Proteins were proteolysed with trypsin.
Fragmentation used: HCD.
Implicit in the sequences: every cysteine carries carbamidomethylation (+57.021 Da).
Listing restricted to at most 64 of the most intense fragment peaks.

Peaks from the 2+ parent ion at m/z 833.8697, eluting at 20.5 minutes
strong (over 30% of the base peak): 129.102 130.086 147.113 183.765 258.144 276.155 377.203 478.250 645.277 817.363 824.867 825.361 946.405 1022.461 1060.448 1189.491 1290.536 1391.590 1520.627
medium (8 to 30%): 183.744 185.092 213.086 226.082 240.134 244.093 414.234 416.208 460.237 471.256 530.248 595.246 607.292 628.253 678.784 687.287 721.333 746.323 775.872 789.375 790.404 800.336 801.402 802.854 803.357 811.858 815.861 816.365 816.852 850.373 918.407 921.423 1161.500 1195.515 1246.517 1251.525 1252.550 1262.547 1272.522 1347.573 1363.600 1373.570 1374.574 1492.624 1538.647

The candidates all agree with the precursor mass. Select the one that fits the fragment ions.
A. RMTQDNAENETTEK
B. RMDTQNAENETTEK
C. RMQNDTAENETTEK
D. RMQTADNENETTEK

C. The matched b and y ions number 17 for A, 17 for B, 22 for C and 17 for D.

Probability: 99%
Matched peaks: {"y1-H2O": 129.102, "y1-NH3": 130.086, "y1": 147.113, "internal EN-H2O": 226.082, "internal EN": 244.093, "y2-H2O": 258.144, "y2": 276.155, "y3": 377.203, "b3": 416.208, "y4-H2O": 460.237, "y4": 478.250, "b4": 530.248, "b10++": 595.246, "y5": 607.292, "b5-NH3": 628.253, "b5": 645.277, "b12-H2O++": 687.287, "y6": 721.333, "b6": 746.323, "b7-NH3": 800.336, "b7": 817.363, "prec-H2O++": 824.867, "prec-NH3++": 825.361, "y7": 850.373, "a8": 918.407, "y8": 921.423, "b8": 946.405, "y9": 1022.461, "b9": 1060.448, "a10": 1161.500, "b10": 1189.491, "y11": 1251.525, "a11": 1262.547, "b11-H2O": 1272.522, "b11": 1290.536, "b12-H2O": 1373.570, "b12-H2O 13C": 1374.574, "b12": 1391.590, "y13-H2O": 1492.624, "b13": 1520.627}